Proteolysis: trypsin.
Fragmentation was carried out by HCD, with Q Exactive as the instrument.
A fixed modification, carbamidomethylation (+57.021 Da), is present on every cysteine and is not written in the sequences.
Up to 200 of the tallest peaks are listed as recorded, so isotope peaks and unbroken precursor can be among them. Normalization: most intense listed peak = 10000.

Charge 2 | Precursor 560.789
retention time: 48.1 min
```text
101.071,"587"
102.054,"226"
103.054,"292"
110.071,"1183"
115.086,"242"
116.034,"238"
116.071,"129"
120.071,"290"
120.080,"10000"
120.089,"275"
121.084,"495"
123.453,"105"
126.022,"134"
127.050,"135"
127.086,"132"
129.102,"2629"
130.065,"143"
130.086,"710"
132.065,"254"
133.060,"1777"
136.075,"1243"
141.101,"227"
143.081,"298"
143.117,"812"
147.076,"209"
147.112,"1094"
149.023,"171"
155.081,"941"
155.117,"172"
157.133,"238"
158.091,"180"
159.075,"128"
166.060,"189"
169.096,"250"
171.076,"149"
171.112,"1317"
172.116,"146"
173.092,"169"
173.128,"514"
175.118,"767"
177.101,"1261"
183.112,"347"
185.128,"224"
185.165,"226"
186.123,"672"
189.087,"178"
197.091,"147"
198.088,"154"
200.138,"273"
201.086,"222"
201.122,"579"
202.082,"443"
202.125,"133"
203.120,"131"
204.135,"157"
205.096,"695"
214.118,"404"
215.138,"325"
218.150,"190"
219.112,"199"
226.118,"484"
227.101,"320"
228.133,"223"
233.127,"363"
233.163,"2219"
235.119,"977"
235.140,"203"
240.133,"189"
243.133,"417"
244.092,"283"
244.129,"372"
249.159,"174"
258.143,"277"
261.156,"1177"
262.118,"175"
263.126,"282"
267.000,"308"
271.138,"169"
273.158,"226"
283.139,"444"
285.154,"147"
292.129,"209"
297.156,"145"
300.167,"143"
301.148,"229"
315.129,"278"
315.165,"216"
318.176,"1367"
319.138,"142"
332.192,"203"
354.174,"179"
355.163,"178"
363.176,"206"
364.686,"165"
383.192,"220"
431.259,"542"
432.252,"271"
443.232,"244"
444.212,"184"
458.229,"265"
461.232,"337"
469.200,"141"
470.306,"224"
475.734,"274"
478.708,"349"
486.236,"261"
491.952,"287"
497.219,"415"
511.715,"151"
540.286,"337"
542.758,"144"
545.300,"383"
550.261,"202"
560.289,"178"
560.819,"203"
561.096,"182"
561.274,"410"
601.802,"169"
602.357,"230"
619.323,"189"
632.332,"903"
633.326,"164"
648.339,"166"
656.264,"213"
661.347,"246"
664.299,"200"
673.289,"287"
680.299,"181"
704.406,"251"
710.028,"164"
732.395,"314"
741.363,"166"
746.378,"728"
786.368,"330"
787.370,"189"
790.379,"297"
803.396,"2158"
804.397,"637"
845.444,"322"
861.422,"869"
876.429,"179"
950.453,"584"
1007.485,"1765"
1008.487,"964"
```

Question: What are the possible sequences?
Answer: IGFGNSNIGNK
Est. probability: 99%

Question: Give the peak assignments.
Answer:
120.080	Imm-F
129.102	y1-H2O+
803.396	b8+
1007.485	y10+
318.176	b3+
171.112	b2+
177.101	internal-GF-CO
261.156	y2+
147.112	y1+
1008.487	y10+ isotope
632.332	y6+
143.117	a2+
746.378	y7+
130.086	y1-NH3+
205.096	internal-GF
804.397	b8+ isotope
950.453	y9+
431.259	y4+
121.084	Imm-F isotope
202.082	internal-NS
545.300	y5+
244.129	y2-NH3+
786.368	b8-NH3+
673.289	b7-NH3+
475.734	y9++
200.138	internal-NI-CO
301.148	y3-NH3+
228.133	internal-NI
315.165	internal-SNI
787.370	b8-NH3+ isotope
262.118	internal-GFG
364.686	y7-H2O++
285.154	internal-NIG
172.116	b2+ isotope
297.156	internal-SNI-H2O
300.167	b3-H2O+
319.138	internal-FGN

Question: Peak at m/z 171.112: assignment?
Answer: The signal at m/z 171.112 corresponds to b2+, namely the first 2 residues (IG), charge 1+.